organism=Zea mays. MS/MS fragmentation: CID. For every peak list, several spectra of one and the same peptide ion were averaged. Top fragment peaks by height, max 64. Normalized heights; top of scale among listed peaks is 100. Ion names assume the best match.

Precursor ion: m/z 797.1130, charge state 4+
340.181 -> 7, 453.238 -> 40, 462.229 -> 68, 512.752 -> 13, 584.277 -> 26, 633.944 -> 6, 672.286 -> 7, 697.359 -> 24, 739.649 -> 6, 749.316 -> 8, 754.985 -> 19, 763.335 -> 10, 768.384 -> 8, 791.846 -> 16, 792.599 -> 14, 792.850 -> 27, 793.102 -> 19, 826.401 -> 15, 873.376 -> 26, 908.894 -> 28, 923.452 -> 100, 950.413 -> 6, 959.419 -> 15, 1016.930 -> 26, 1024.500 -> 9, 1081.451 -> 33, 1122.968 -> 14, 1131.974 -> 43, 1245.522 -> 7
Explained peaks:
340.181,y6-H2O^2
453.238,y4
462.229,y8^2
512.752,y9^2
584.277,y5
697.359,y6
754.985,b21^3
763.335,b14^2
791.846,b15^2
792.599,precursor-H2O^4
792.850,precursor-NH3^4
793.102,precursor-NH3^4 M+1
826.401,y7
873.376,b16^2
908.894,b17^2
923.452,y8
950.413,b18-H2O^2
959.419,b18^2
1016.930,b19^2
1024.500,y9
1081.451,b20^2
1122.968,b21-H2O^2
1131.974,b21^2
Suggested sequence: RPEEIGAGDQGHMFGYATDETPELMPLSH
Conf.: probable, 90%
Competing matches: none
PTMs: none
Monoisotopic mass: 3184.4230 Da
Backbone bonds with an ion: 12 of 28